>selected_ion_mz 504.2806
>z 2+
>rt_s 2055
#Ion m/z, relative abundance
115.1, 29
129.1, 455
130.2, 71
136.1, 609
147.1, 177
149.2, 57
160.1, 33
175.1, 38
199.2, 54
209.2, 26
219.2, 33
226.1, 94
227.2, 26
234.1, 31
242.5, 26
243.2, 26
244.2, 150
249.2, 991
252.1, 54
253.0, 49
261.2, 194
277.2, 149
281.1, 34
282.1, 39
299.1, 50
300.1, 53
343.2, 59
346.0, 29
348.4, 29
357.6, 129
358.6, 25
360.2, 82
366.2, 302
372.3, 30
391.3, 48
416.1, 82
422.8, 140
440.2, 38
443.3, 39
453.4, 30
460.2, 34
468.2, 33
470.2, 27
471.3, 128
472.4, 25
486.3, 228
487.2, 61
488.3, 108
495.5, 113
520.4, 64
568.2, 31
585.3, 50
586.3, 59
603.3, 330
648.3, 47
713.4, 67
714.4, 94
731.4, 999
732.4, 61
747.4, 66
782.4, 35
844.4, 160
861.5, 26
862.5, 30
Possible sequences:
1. YIKDQVNK [firm]
Precursor error: +1.9 ppm
Share of listed intensity explained: 68%
Backbone bonds with an ion: 7 of 7
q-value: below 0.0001
Measured neutral mass: 1006.547 Da
Fragment ions: 731.4 is y6 | 249.2 is a2 | 129.1 is y1-H2O | 603.3 is y5 | 366.2 is y6 2+ | 261.2 is y2 | 147.1 is y1 | 844.4 is y7 or b7-NH3 | 244.2 is y2-NH3 | 277.2 is b2 | 422.8 is y7 2+ | 471.3 is y4-NH3 | 495.5 is p-H2O 2+ | 488.3 is y4 | 714.4 is y6-NH3 | 360.2 is y3 | 713.4 is y6-H2O | 747.4 is b6 | 520.4 is b4 | 732.4 is y6 13C | 586.3 is y5-NH3 | 343.2 is y3-NH3 | 585.3 is y5-H2O | 648.3 is b5 | 861.5 is b7 | 243.2 is y2-H2O | 472.4 is y4-NH3 13C

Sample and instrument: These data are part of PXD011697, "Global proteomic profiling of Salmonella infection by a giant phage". The sample analysed here came from Salmonella phage SPN3US. The study asks whether mass spectrometry can characterise the proteome of the giant Salmonella phage SPN3US during liquid infection of Salmonella Typhimurium. Cultures were infected with phage or mock-infected with buffer and sampled at several time points after infection. Whole-cell proteins were separated by SDS-PAGE and each lane was cut into slices for LC-MS/MS. The sample: material: cells; medium: M9CA medium with glucose. Cleaved with trypsin. Spectrometer: Orbitrap Fusion Lumos. Fragment m/z values are accurate only to about 0.5.